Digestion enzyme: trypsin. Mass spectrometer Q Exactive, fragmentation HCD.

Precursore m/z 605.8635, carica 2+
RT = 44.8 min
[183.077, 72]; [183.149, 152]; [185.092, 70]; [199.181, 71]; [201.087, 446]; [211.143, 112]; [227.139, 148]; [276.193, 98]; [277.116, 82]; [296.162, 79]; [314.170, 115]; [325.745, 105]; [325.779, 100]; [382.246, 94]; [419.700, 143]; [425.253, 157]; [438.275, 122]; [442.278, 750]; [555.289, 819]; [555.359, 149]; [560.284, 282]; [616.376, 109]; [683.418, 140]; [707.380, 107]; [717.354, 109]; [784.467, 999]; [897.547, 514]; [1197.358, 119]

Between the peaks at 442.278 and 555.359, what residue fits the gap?
Between the peaks lies a gap of 113.081, matching leucine or isoleucine (L/I), for which the residue mass is 113.084.

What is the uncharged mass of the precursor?
It is 1209.712 Da, since (m/z − 1.00728) × 2 gives that value.

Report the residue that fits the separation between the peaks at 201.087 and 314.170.
For a gap of 113.083, the match is leucine or isoleucine (L/I), with residue mass 113.084.

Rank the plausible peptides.
EALLTQIPLGR [99%]

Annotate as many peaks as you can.
y7 at 784.467 | y4 at 442.278 | y8 at 897.547 | b2 at 201.087 | y4-NH3 at 425.253 | int. IP-CO at 183.149 | y5 at 555.359 | y6 at 683.418 | b3 at 314.170 | int. IP at 211.143 | b3-H2O at 296.162 | b2-H2O at 183.077

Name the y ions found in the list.
y4, y5, y6, y7 and y8.